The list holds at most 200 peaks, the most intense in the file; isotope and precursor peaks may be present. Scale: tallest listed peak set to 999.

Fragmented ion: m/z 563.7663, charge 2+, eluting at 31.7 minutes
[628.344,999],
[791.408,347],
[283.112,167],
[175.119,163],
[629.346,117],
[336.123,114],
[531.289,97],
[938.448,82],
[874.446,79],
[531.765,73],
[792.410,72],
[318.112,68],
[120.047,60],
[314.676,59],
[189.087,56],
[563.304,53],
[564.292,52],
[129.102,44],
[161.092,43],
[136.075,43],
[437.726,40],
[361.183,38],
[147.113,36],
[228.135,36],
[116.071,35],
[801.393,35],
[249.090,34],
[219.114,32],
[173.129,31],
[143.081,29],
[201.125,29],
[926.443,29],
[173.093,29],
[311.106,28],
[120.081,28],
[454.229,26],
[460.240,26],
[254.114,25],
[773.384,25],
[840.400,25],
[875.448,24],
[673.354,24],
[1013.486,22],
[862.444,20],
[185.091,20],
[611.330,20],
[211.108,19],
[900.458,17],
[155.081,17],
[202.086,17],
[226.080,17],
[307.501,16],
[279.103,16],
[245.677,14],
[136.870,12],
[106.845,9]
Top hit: STM(+15.99)YPGIADR (firm, 99%)
PTMs: oxidation on M3; Formula: C47H75N13O17S; Error: +5.0 ppm; Bonds covered: 6 of 9; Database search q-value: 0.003; Measured neutral mass: 1125.518 Da; Termini: one end was not made by the enzyme
Assignments: 136.075 immonium Y, 155.081 int PG, 161.092 a2, 175.119 y1, 189.087 b2, 249.090 int TM(+15.99), 283.112 int M(+15.99)Y-CO, 311.106 int M(+15.99)Y, 314.676 y6++, 318.112 b3-H2O, 336.123 b3, 361.183 y3, 454.229 int PGIAD, 531.289 y5, 531.765 prec-CH4SO++, 628.344 y6, 629.346 y6 isotope, 773.384 b8-CH4SO, 791.408 y7, 792.410 y7 isotope, 874.446 y8-CH4SO, 875.448 y8-CH4SO isotope, 938.448 y8

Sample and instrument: Coral skeleton with tissue was lysed in 5% SDS by brushing and tip sonication, then reduced (DTT), alkylated (CAA) and trypsin-digested on micro S-traps; label-free bottom-up LC-MS/MS on an Orbitrap Fusion Lumos. Experimental condition: organism: Diploria labyrinthiformis; material: coral nubbin (tissue with skeleton). Enzyme: trypsin. Instrument of acquisition: Orbitrap Fusion Lumos.